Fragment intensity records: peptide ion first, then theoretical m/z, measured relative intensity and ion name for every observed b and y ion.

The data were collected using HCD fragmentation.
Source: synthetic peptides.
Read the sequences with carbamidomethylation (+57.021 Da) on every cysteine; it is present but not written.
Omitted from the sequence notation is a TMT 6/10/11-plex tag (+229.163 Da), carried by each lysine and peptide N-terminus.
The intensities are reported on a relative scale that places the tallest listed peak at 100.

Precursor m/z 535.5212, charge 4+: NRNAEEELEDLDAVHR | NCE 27
Mz 156.593; int 3; annotation y2^2
Mz 175.119; int 6; annotation y1
Mz 206.127; int 4; annotation y3^2
Mz 241.645; int 10; annotation y4^2
Mz 299.159; int 12; annotation y5^2
Mz 312.178; int 17; annotation y2
Mz 355.701; int 14; annotation y6^2
Mz 407.722; int 2; annotation b5^2
Mz 411.246; int 18; annotation y3
Mz 413.214; int 5; annotation y7^2
Mz 472.243; int 6; annotation b6^2
Mz 477.736; int 1; annotation y8^2
Mz 482.283; int 26; annotation y4
Mz 536.765; int 41; annotation b7^2
Mz 593.307; int 42; annotation b8^2
Mz 597.310; int 45; annotation y5
Mz 655.655; int 2; annotation b15^3
Mz 657.828; int 28; annotation b9^2
Mz 710.394; int 5; annotation y6
Mz 715.341; int 100; annotation b10^2
Mz 771.883; int 7; annotation b11^2
Mz 820.382; int 1; annotation y14^2
Mz 825.421; int 6; annotation y7
Mz 829.397; int 17; annotation b12^2
Mz 864.916; int 6; annotation b13^2
Mz 914.450; int 2; annotation b14^2

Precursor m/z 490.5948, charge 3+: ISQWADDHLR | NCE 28
Mz 175.119; int 14; annotation y1
Mz 213.135; int 14; annotation y3^2
Mz 270.648; int 15; annotation y4^2
Mz 288.203; int 11; annotation y2
Mz 328.162; int 19; annotation y5^2
Mz 343.254; int 10; annotation b1
Mz 363.680; int 24; annotation y6^2
Mz 425.262; int 35; annotation y3
Mz 430.286; int 17; annotation b2
Mz 456.720; int 13; annotation y7^2
Mz 540.289; int 25; annotation y4
Mz 558.345; int 100; annotation b3
Mz 591.791; int 3; annotation b8^2
Mz 655.316; int 93; annotation y5
Mz 726.353; int 78; annotation y6
Mz 744.424; int 20; annotation b4
Mz 815.461; int 3; annotation b5
Mz 912.432; int 13; annotation y7
Mz 930.488; int 3; annotation b6
Mz 1045.515; int 4; annotation b7

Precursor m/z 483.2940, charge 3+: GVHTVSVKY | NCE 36
Mz 182.081; int 2; annotation y1
Mz 262.163; int 69; annotation b3^2
Mz 287.192; int 11; annotation b1
Mz 312.687; int 50; annotation b4^2
Mz 362.221; int 3; annotation b5^2
Mz 386.260; int 92; annotation b2
Mz 405.737; int 6; annotation b6^2
Mz 523.319; int 48; annotation b3
Mz 539.339; int 65; annotation y2
Mz 581.345; int 2; annotation y8^2
Mz 624.367; int 10; annotation b4
Mz 638.407; int 24; annotation y3
Mz 723.435; int 2; annotation b5
Mz 725.440; int 100; annotation y4
Mz 810.467; int 1; annotation b6
Mz 824.508; int 21; annotation y5
Mz 925.556; int 5; annotation y6

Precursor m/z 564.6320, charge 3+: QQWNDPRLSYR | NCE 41
Mz 175.119; int 16; annotation y1
Mz 338.182; int 2; annotation y2
Mz 347.703; int 4; annotation y5^2
Mz 358.229; int 16; annotation b1
Mz 396.230; int 100; annotation y6^2
Mz 425.214; int 6; annotation y3
Mz 486.287; int 14; annotation b2
Mz 538.298; int 16; annotation y4
Mz 672.367; int 3; annotation b3
Mz 786.410; int 5; annotation b4
Mz 791.452; int 2; annotation y6
Mz 901.437; int 19; annotation b5

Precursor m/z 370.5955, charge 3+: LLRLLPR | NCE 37
Mz 136.589; int 4; annotation y2^2
Mz 175.119; int 80; annotation y1
Mz 193.132; int 1; annotation y3^2
Mz 272.172; int 98; annotation y2
Mz 306.723; int 100; annotation b3^2
Mz 327.724; int 4; annotation y5^2
Mz 343.254; int 98; annotation b1
Mz 363.265; int 32; annotation b4^2
Mz 384.266; int 25; annotation y6^2
Mz 385.256; int 46; annotation y3
Mz 419.807; int 36; annotation b5^2
Mz 456.338; int 47; annotation b2
Mz 498.340; int 68; annotation y4
Mz 725.523; int 5; annotation b4

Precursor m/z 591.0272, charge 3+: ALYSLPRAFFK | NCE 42
Mz 301.207; int 100; annotation b1
Mz 376.276; int 68; annotation y1
Mz 414.291; int 78; annotation b2
Mz 449.279; int 2; annotation y5^2
Mz 497.805; int 14; annotation y6^2
Mz 515.816; int 14; annotation b7^2
Mz 523.344; int 59; annotation y2
Mz 551.335; int 3; annotation b8^2
Mz 554.347; int 4; annotation y7^2
Mz 577.355; int 62; annotation b3
Mz 597.863; int 5; annotation y8^2
Mz 624.869; int 2; annotation b9^2
Mz 664.387; int 89; annotation b4
Mz 670.413; int 32; annotation y3
Mz 679.395; int 8; annotation y9^2
Mz 698.403; int 2; annotation b10^2
Mz 735.937; int 9; annotation y10^2
Mz 741.450; int 36; annotation y4
Mz 777.471; int 33; annotation b5
Mz 874.524; int 3; annotation b6
Mz 994.604; int 4; annotation y6
Mz 1194.720; int 2; annotation y8
Mz 1357.783; int 1; annotation y9

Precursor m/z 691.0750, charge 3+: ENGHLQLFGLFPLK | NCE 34
Mz 293.710; int 11; annotation y3^2
Mz 334.172; int 23; annotation b4^2
Mz 367.244; int 4; annotation y4^2
Mz 376.276; int 20; annotation y1
Mz 390.714; int 18; annotation b5^2
Mz 454.743; int 100; annotation b6^2
Mz 489.360; int 9; annotation y2
Mz 511.285; int 45; annotation b7^2
Mz 530.277; int 4; annotation b3
Mz 584.819; int 14; annotation b8^2
Mz 586.413; int 85; annotation y3
Mz 613.330; int 58; annotation b9^2
Mz 667.336; int 14; annotation b4
Mz 669.872; int 12; annotation b10^2
Mz 733.481; int 29; annotation y4
Mz 743.406; int 2; annotation b11^2
Mz 780.420; int 11; annotation b5
Mz 846.565; int 5; annotation y5
Mz 903.586; int 14; annotation y6
Mz 908.479; int 3; annotation b6
Mz 1021.563; int 2; annotation b7
Mz 1050.655; int 9; annotation y7
Mz 1163.739; int 3; annotation y8
Mz 1225.653; int 2; annotation b9
Mz 1338.737; int 1; annotation b10

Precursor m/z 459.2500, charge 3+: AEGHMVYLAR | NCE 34
Mz 175.119; int 26; annotation y1
Mz 246.156; int 6; annotation y2
Mz 301.207; int 5; annotation b1
Mz 312.669; int 100; annotation b4^2
Mz 359.240; int 13; annotation y3
Mz 378.189; int 23; annotation b5^2
Mz 427.723; int 11; annotation b6^2
Mz 430.250; int 20; annotation b2
Mz 445.239; int 3; annotation y7^2
Mz 473.750; int 2; annotation y8^2
Mz 487.271; int 79; annotation b3
Mz 509.255; int 3; annotation b7^2
Mz 522.303; int 68; annotation y4
Mz 601.315; int 3; annotation b9^2
Mz 621.372; int 65; annotation y5
Mz 624.330; int 47; annotation b4
Mz 752.412; int 38; annotation y6
Mz 755.371; int 2; annotation b5

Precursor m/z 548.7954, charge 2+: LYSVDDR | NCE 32
Mz 175.119; int 42; annotation y1
Mz 290.146; int 100; annotation y2
Mz 343.254; int 14; annotation b1
Mz 405.173; int 1; annotation y3
Mz 506.318; int 7; annotation b2
Mz 591.273; int 3; annotation y5
Mz 593.350; int 10; annotation b3
Mz 692.418; int 7; annotation b4
Mz 754.337; int 10; annotation y6
Mz 807.445; int 81; annotation b5
Mz 922.472; int 24; annotation b6

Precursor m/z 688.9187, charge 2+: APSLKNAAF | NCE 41
Mz 166.086; int 3; annotation y1
Mz 301.207; int 100; annotation b1
Mz 398.260; int 4; annotation b2
Mz 478.321; int 13; annotation b5^2
Mz 485.292; int 20; annotation b3
Mz 535.342; int 35; annotation b6^2
Mz 570.861; int 27; annotation b7^2
Mz 598.376; int 20; annotation b4
Mz 606.379; int 10; annotation b8^2
Mz 779.461; int 29; annotation y5
Mz 892.545; int 9; annotation y6
Mz 979.577; int 9; annotation y7
Mz 1076.630; int 72; annotation y8

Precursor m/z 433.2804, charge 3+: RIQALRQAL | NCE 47
Mz 132.102; int 100; annotation y1
Mz 193.639; int 33; annotation b1^2
Mz 203.139; int 9; annotation y2
Mz 250.181; int 12; annotation b2^2
Mz 314.211; int 37; annotation b3^2
Mz 349.729; int 48; annotation b4^2
Mz 386.271; int 23; annotation b1
Mz 406.271; int 28; annotation b5^2
Mz 484.322; int 32; annotation b6^2
Mz 487.299; int 26; annotation y4
Mz 499.355; int 39; annotation b2
Mz 600.383; int 17; annotation y5
Mz 671.420; int 19; annotation y6
Mz 698.451; int 19; annotation b4
Mz 799.478; int 10; annotation y7
Mz 811.535; int 11; annotation b5

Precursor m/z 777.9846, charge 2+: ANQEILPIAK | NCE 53
Mz 301.207; int 76; annotation b1
Mz 376.276; int 40; annotation y1
Mz 415.250; int 78; annotation b2
Mz 447.313; int 39; annotation y2
Mz 543.309; int 73; annotation b3
Mz 560.397; int 6; annotation y3
Mz 657.450; int 18; annotation y4
Mz 672.351; int 100; annotation b4
Mz 770.534; int 2; annotation y5
Mz 785.435; int 16; annotation b5
Mz 898.520; int 3; annotation b6

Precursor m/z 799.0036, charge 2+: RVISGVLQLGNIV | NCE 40
Mz 231.170; int 8; annotation y2
Mz 386.271; int 8; annotation b1
Mz 421.276; int 21; annotation b6^2
Mz 477.819; int 34; annotation b7^2
Mz 485.340; int 3; annotation b2
Mz 541.848; int 100; annotation b8^2
Mz 598.390; int 18; annotation b9^2
Mz 626.901; int 34; annotation b10^2
Mz 683.922; int 25; annotation b11^2
Mz 685.456; int 2; annotation b4
Mz 740.464; int 1; annotation b12^2
Mz 742.477; int 8; annotation b5
Mz 841.546; int 24; annotation b6
Mz 954.630; int 26; annotation b7
Mz 1082.688; int 23; annotation b8
Mz 1195.772; int 2; annotation b9
Mz 1252.794; int 5; annotation b10
Mz 1366.837; int 9; annotation b11